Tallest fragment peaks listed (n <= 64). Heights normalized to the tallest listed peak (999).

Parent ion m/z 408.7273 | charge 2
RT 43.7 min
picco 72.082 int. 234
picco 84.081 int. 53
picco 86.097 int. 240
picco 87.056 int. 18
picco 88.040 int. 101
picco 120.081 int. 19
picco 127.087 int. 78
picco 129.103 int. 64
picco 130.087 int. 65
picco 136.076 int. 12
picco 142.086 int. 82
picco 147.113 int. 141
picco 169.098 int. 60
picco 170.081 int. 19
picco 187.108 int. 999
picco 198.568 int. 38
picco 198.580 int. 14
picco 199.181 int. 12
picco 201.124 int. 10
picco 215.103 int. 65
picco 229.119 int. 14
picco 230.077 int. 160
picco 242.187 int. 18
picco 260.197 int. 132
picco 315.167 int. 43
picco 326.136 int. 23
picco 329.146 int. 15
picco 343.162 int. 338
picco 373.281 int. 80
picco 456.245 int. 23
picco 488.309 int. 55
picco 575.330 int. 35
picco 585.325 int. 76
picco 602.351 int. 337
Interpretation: DVNDLLK (99%)
PTMs: none
Chemical formula: C35H61N9O13
Intensity explained: 88%
Backbone bonds with an ion: 5 of 6
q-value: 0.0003
Neutral mass: 815.440 Da
Residues whose order the peaks leave open: D1-V2
Fragment ions: 72.082: Imm-V, 84.081: Imm-K-NH3, 86.097: Imm-L/I, 87.056: Imm-N, 88.040: a1, 129.103: y1-H2O, 130.087: y1-NH3, 147.113: y1, 187.108: a2, 201.124: int(DL-CO), 215.103: b2, 229.119: int(DL), 230.077: int(ND), 242.187: y2-H2O, 260.197: y2, 329.146: b3, 343.162: int(NDL), 373.281: y3, 456.245: int(NDLL), 488.309: y4, 585.325: y5-NH3, 602.351: y5

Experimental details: Conditions of this sample: organism: Treponema phagedenis; material: cell pellet. The digestion used trypsin. The instrument in this experiment was Q Exactive.